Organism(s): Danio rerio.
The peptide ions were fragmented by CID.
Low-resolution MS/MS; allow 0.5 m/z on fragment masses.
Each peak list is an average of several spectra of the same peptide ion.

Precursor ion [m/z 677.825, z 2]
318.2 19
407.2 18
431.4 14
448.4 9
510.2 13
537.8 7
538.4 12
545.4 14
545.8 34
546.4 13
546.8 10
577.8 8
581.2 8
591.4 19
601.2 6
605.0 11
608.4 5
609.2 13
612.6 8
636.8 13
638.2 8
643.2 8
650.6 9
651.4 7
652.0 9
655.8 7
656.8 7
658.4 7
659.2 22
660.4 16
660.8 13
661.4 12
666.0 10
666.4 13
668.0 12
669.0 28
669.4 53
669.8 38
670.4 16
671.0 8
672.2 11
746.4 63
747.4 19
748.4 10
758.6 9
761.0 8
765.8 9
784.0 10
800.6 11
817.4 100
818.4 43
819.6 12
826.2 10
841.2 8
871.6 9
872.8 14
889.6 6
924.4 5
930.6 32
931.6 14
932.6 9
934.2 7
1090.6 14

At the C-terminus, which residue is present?
The residue is lysine (K).

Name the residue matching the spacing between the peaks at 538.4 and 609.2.
The residue mass of alanine (A) is 71.0, which matches the gap of 70.8.

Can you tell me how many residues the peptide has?
12 residues long.

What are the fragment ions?
318.2 [y3+], 431.4 [y4+], 545.4 [y5+], 746.4 [y7+], 817.4 [y8+], 930.6 [y9+], 1090.6 [y10+], 545.8 [y10++], 538.4 [b4+], 609.2 [b5+], 924.4 [b8+], 407.2 [b3-H2O+], 591.4 [b5-H2O+], 669.0 [p-H2O++], 669.8 [p-NH3++], 747.4 [y7+ M+1], 818.4 [y8+ M+1], 931.6 [y9+ M+1]

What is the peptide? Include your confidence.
{"YTC[+57.0215]IASNNLGNK": 0.99}

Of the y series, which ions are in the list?
y3, y4, y5, y7, y8, y9 and y10.

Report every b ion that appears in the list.
b4, b5 and b8.

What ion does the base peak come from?
m/z 817.4 is assigned as y8+, that is, the last 8 residues (ASNNLGNK), charge 1+.